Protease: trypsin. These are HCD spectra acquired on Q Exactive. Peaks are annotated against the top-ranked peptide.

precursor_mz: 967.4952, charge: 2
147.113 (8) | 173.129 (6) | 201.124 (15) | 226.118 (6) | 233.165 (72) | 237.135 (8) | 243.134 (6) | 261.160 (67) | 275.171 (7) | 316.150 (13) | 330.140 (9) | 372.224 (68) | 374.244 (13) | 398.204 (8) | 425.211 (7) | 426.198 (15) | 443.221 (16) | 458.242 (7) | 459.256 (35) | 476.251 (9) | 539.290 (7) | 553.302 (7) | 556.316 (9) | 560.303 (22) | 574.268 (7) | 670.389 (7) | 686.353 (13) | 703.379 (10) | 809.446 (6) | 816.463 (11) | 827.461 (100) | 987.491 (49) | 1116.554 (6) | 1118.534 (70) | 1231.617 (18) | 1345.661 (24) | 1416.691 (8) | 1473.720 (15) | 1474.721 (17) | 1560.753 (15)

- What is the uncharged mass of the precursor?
  With 1.00728 as the proton mass, (m/z − 1.00728) × 2 = 1932.976 Da.

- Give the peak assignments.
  [(147.11, "y_1"), (201.12, "y_2-17"), (226.12, "internal-PGA"), (233.17, "a_2"), (261.16, "b_2"), (275.17, "y_3"), (330.14, "internal-SGAN"), (372.22, "y_4"), (374.24, "b_3"), (459.26, "y_5"), (553.30, "internal-PGLTSP"), (560.30, "y_6"), (686.35, "b_7-17"), (703.38, "b_7"), (809.45, "y_9-18"), (816.46, "b_8"), (827.46, "y_9"), (987.49, "y_10"), (1118.53, "y_11"), (1231.62, "y_12"), (1345.66, "y_13"), (1416.69, "y_14"), (1473.72, "y_15"), (1474.72, "y_15 isotope"), (1560.75, "y_16")]

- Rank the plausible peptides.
  FILSGANIMC[+57.0215]PGLTSPGAK
Confidence: 0.99

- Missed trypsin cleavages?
  No.

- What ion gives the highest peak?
  Ion: y_9. m/z: 827.461. Corresponds to the last 9 residues (PGLTSPGAK), charge 1+.

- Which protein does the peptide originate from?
  Pre-PUA domain-containing protein (NEMVEDRAFT_v1g5623, A7T6F7), residues 48 to 66.

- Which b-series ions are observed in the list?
  b2, b3, b7 and b8.